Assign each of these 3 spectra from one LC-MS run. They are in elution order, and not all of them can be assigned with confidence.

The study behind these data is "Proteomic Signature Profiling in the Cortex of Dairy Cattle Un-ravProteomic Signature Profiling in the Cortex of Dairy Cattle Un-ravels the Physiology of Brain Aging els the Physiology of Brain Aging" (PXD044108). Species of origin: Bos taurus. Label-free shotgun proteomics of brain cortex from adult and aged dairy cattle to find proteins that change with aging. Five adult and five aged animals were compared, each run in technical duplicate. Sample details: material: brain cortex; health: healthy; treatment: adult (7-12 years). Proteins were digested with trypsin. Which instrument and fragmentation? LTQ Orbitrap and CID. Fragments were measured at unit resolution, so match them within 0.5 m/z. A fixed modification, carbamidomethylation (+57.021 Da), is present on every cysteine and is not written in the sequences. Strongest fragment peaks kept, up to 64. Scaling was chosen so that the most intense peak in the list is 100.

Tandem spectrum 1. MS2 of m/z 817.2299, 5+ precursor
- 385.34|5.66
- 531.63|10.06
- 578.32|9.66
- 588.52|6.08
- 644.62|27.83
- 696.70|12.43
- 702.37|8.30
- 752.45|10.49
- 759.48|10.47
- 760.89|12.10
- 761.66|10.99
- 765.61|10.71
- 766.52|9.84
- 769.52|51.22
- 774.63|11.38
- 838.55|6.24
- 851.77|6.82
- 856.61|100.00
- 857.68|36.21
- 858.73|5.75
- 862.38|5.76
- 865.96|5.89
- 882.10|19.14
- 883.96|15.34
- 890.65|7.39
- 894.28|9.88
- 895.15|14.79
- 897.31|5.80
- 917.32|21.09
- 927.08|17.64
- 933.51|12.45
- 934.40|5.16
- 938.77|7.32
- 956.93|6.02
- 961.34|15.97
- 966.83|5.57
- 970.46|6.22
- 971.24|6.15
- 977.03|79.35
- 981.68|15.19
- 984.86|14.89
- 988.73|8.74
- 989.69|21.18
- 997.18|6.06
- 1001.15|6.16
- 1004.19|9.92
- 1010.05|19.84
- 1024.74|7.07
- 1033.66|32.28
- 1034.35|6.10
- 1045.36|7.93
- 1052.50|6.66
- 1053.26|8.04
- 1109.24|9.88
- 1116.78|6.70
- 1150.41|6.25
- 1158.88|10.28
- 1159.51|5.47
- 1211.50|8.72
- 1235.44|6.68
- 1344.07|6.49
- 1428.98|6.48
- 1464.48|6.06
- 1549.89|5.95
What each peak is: 531.63 = y5; 644.62 = y6 +L; 759.48 = y7 +D; 856.61 = y8 +P; 984.86 = y9 +K; 578.32 = y11^2+ +VA; 765.61 = y14^2+ +EMD; 883.96 = y16^2+ +HV; 997.18 = y18^2+ +QV; 696.70 = b11^2+; 760.89 = b12^2+ +E; 882.10 = b14^2+ +Q[Deamidated]L; 981.68 = b16^2+ +AQ; 1159.51 = b19^2+ +QQV; 895.15 = b22^3+ +HVE; 977.03 = b24^3+ +MD; 1010.05 = b25^3+ +V; 1549.89 = b26^2+ +A; 1033.66 = b26^3+; 838.55 = y8-18; 966.83 = y9-18; 857.68 = y8 iso1
Peptide: KIHEEEVRELQEQ[Deamidated]LAQQQVHVEMDVAKPDLTAALR 45%; alternatively KIHEEEVRELQ[Deamidated]EQLAQQQVHVEMDVAKPDLTAALR 20%; alternatively KIHEEEVRELQEQLAQQQVHVEMDVAKPDLTAALR picked at isotope +1 10%; alternatively KIHEEEVR[Deamidated]ELQEQLAQQQVHVEMDVAKPDLTAALR 5%

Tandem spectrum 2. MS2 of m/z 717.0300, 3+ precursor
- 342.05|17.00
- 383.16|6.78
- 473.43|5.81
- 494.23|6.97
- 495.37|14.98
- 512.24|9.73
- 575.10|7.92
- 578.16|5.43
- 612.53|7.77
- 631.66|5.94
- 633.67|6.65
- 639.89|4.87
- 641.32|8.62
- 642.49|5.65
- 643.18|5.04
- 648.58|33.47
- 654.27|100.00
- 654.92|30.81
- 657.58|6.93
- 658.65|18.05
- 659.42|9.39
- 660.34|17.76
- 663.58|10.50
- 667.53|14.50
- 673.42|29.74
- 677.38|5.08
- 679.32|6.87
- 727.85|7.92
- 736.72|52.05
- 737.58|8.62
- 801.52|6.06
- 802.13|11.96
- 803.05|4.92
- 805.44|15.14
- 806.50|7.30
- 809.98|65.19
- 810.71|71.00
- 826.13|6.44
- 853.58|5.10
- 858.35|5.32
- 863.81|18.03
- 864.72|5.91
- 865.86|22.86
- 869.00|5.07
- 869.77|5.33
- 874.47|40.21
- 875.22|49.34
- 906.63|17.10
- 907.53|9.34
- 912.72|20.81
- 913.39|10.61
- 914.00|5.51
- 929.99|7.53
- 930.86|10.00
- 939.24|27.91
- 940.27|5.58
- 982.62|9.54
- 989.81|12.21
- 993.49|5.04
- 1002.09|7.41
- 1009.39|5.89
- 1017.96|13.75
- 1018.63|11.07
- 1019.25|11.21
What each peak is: 495.37 = y4; 658.65 = y5 +Y; 805.44 = y6 +F; 906.63 = y7 +T; 575.10 = y9^2+ +NQ; 631.66 = y10^2+ +I; 736.72 = y12^2+ +PL; 809.98 = y13^2+ +F; 874.47 = y14^2+ +E; 939.24 = y15^2+ +E; 989.81 = y16^2+ +T; 1017.96 = y17^2+ +G; 677.38 = b6; 641.32 = y5-17; 982.62 = b9-18; 663.58 = b12-18^2+; 806.50 = y6 iso1; 907.53 = y7 iso1
Peptide: LGTEEFPLINQTFYPNHK picked at isotope +1 65%; alternatively LGTEEFPLIN[Deamidated]QTFYPNHK 10%; alternatively LGTEEFPLINQ[Deamidated]TFYPNHK 10%

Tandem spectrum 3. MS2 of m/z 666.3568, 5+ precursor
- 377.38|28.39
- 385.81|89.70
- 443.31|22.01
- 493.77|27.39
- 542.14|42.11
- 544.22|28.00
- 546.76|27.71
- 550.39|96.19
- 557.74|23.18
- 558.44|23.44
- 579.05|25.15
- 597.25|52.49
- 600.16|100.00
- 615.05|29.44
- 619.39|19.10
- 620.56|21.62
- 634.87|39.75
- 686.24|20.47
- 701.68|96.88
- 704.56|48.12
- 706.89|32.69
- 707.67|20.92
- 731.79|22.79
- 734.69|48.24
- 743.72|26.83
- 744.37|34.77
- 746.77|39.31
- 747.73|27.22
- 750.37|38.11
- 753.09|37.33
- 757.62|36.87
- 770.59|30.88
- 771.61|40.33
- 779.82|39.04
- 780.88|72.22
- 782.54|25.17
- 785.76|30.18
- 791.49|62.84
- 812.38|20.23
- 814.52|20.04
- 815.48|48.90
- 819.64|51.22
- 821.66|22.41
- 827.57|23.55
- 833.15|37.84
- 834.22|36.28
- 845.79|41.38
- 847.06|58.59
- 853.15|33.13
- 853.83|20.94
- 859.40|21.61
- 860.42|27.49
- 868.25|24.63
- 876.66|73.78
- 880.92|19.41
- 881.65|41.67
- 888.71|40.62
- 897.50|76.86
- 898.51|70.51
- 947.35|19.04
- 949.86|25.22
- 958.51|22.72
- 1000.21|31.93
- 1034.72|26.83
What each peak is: -
Peptide: none found